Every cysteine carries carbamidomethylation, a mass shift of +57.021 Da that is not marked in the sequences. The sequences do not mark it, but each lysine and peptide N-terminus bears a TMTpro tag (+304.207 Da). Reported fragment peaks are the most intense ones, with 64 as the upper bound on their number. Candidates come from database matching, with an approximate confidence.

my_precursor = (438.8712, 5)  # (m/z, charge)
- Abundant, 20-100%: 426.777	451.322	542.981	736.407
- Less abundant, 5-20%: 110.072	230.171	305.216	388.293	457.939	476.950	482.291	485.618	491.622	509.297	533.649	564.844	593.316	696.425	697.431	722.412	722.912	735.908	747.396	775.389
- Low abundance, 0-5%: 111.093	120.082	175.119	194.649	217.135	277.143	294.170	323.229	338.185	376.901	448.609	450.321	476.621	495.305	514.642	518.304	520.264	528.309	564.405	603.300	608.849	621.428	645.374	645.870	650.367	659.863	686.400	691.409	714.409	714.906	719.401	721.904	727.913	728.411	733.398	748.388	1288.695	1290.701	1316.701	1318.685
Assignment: KDHRPETPGIK
Probability correct: 99%
Precursor error: +4.3 ppm; Explained intensity: 48%; Protein match: PH and SEC7 domain-containing protein 3 (Psd3, Q2PFD7); Species: Mus musculus; Precursor neutral mass: 2189.320 Da; Residues whose order the peaks leave open: K1-D2, R4-E6
Peak assignments: 110.072 [imm(H)] | 294.170 [int. HR] | 305.216 [intact tag] | 426.777 [b_2 2+] | 451.322 [y_1] | 457.939 [b_6 3+] | 491.622 [b_7 3+] | 495.305 [b_3 2+] | 520.264 [int. HRPE] | 542.981 [b_9 3+] | 564.405 [y_2] | 564.844 [b_4-NH3 2+] | 621.428 [y_3] | 686.400 [b_6 2+] | 728.411 [b_7-NH3 2+]

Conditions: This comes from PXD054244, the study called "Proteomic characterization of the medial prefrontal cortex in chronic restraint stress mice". The sample analysed here came from Mus musculus. The peptides result from digestion with trypsin. The mass spectrometer was Orbitrap Fusion Lumos.